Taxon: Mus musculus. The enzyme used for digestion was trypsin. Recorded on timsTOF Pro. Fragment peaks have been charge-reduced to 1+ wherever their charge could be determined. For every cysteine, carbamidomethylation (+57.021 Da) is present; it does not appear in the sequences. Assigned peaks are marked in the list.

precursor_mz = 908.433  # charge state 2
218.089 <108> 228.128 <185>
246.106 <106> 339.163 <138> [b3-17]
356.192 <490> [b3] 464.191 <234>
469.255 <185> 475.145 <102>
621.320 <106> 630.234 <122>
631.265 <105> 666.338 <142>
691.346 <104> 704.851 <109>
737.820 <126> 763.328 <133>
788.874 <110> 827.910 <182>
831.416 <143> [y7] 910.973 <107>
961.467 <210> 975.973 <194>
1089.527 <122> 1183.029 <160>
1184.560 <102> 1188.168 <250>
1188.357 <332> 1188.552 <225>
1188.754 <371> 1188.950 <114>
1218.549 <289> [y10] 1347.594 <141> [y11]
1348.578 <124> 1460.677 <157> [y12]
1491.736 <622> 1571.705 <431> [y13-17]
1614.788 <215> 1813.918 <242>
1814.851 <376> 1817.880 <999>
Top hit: NLQLEEEEQNEAELK (prob. 90%)
Mods: none
Monoisotopic mass: 1814.8534 Da
Bonds covered: 4 of 14
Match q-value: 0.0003